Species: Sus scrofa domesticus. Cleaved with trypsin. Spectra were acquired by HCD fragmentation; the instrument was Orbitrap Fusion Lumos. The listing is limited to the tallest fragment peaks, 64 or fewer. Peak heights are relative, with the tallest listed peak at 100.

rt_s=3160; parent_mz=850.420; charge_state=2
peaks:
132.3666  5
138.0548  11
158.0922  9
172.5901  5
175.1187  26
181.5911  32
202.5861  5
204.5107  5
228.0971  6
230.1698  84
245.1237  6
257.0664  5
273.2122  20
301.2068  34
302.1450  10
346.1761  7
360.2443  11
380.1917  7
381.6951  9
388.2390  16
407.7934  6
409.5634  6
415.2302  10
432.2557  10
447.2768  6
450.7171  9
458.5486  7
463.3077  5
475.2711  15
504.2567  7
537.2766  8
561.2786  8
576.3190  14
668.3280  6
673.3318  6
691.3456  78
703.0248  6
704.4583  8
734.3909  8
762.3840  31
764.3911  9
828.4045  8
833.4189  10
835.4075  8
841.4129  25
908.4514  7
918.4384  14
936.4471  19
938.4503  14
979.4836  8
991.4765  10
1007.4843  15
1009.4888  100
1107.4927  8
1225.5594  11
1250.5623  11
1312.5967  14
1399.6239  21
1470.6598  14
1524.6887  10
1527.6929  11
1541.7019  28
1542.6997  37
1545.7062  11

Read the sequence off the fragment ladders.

The uncharged mass of the precursor at m/z 850.420 (2+) is 1698.825 Da.

y series, read from the C-terminus, beginning at water plus a proton (19.018):
y1 175.1187: +156.1009 = R
y(n) 432.2557: +257.1370 = a gap, perhaps R + T
y(n) 764.3911: +332.1354 = a gap (residues unknown)
y(n) 938.4503: +174.0592 = perhaps S + S
y(n) 1009.4888: +71.0385 = A
y(n) 1225.5594: +216.0706 = a gap, perhaps D + T, or E + S
y(n) 1312.5967: +87.0373 = S
y(n) 1399.6239: +87.0272 = S
Step from the last y ion to MH+: 300.21 = A with the terminal +229.16

Take a proton (1.007) as the start and read the b series from the N-terminus:
b1 301.2068: +300.1995 = A with the terminal +229.16
b2 388.2390: +87.0322 = S
b3 475.2711: +87.0321 = S
b4 576.3190: +101.0479 = T
b5 691.3456: +115.0266 = D
b6 762.3840: +71.0384 = A
b8 936.4471: +174.0631 = perhaps S + S
b9 1007.4843: +71.0372 = A

Across the two ladders, b 1007.4843 to the complement of y 432.2557: 261.10 = a gap, perhaps F + N

These singly charged ions give only part of the sequence: [+229.1629]-ASSTDA[174.0631]A[261.10][257.1370]R.

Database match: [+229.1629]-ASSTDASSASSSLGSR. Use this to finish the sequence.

Gap 174.0631 -> SS (174.064)
Gap 261.10 -> SSS (261.096)
Gap 257.1370 -> LGS (257.138)
Calculated mass 1698.822 Da; observed 1698.825 Da.

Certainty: 0.99
Peak annotations:
1009.4888 y11
230.1698 cleaved tag
691.3456 b5
301.2068 b1
762.3840 b6
175.1187 y1
841.4129 p-H2O²⁺
1399.6239 y15
273.2122 a1
936.4471 b8
388.2390 b2
475.2711 b3
1007.4843 b9
576.3190 b4
938.4503 y10
1312.5967 y14
918.4384 b8-H2O
1250.5623 b12-H2O
1225.5594 y13
360.2443 a2
302.1450 y3-NH3
991.4765 y11-H2O
415.2302 y4-NH3
432.2557 y4
158.0922 y1-NH3
764.3911 y8
734.3909 a6
1107.4927 y12-NH3
979.4836 a9
908.4514 a8
673.3318 b5-H2O
447.2768 a3
245.1237 y2-NH3